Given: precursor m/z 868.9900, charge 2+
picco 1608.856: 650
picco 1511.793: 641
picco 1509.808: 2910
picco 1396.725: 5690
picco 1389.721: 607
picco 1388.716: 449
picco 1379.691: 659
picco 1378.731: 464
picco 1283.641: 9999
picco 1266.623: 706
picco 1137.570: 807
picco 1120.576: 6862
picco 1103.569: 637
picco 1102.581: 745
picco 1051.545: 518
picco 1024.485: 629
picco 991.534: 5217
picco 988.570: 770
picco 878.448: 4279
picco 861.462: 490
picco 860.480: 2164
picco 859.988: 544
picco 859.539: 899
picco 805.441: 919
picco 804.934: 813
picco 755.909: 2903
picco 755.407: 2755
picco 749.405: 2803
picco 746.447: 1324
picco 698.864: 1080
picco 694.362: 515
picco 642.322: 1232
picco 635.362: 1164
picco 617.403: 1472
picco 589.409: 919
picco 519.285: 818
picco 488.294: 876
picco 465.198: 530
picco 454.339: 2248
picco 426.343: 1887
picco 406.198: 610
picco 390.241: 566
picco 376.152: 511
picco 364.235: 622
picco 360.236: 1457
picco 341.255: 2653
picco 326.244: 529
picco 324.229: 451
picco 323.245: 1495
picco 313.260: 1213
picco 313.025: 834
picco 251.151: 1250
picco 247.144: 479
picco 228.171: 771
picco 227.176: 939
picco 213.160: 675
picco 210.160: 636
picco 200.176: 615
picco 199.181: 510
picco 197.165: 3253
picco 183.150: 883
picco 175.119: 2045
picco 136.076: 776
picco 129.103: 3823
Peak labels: [(1283.641, "y10"), (1120.576, "y9"), (1396.725, "y11"), (991.534, "y8"), (878.448, "y7"), (1509.808, "y12"), (755.909, "y12 2+ 13C"), (749.405, "y6"), (755.407, "y12 2+"), (341.255, "b3"), (454.339, "b4"), (860.480, "prec-NH3 2+"), (175.119, "y1"), (426.343, "a4"), (323.245, "b3-H2O"), (617.403, "b5"), (360.236, "y3"), (746.447, "b6"), (642.322, "y10 2+"), (313.260, "a3"), (635.362, "y5"), (698.864, "y11 2+"), (227.176, "int(IL)"), (589.409, "a5"), (805.441, "y13 2+ 13C"), (488.294, "y4"), (519.285, "int(ILYE)"), (804.934, "y13 2+"), (136.076, "immonium Y"), (228.171, "b2"), (988.570, "b8"), (1266.623, "y10-NH3"), (213.160, "int(VI)"), (1379.691, "y11-NH3"), (210.160, "b2-H2O"), (200.176, "a2"), (406.198, "int(LYE)"), (390.241, "int(ILY)"), (859.988, "prec-H2O 2+"), (326.244, "int(VIL)"), (199.181, "int(IL-CO)"), (324.229, "b3-NH3")]
Likeliest peptide: KVILYELENFQGKR, confident, 99%
Molecular formula: C80H129N21O22; Calculated monoisotopic mass: 1735.9621 Da; Error: +1.9 ppm; Order not fixed by the main ion series: G12-K13

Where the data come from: Derived from Homo sapiens. Peptide fragmentation: HCD.